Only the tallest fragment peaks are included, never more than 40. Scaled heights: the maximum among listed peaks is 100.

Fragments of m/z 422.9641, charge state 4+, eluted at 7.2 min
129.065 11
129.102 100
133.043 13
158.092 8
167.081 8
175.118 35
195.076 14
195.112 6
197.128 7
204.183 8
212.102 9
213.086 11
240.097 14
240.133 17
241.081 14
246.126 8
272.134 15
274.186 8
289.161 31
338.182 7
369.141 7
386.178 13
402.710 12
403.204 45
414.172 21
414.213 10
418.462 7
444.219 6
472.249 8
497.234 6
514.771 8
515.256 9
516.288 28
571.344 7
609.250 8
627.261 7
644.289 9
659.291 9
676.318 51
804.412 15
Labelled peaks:
175.118,y1 +R
289.161,y2 +N
403.204,y3 +N
516.288,y4 +L
676.318,y5 +C[Carbamidomethyl]
804.412,y6 +K
402.710,y6(2+)
644.289,b5
158.092,y1-17
272.134,y2-17
386.178,y3-17
659.291,y5-17
514.771,y8-17(2+)
240.097,b2-18
241.081,b2-17
369.141,b3-18
497.234,b4-18
627.261,b5-17
418.462,parent-18(4+)
133.043,Imm-C(cam)
Sequences that fit:
- QEEKEQIKC[Carbamidomethyl]LNNR (0.99)
Modifications: carbamidomethylation on C9; Theoretical neutral mass: 1687.8312 Da; Explained intensity: 55%; Observed mass: 1687.827 Da; Residues the ladder does not order: Q1-E5, Q6-I7

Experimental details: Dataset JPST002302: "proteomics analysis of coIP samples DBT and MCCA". Sample origin: Mus musculus. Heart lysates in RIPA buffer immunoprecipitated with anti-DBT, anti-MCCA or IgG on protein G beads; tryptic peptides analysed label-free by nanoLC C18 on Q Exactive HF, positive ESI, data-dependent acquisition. Sample conditions: genotype: wild type; treatment: anti-MCCA antibody pull-down. Digest: trypsin. MS2 fragmentation method: HCD.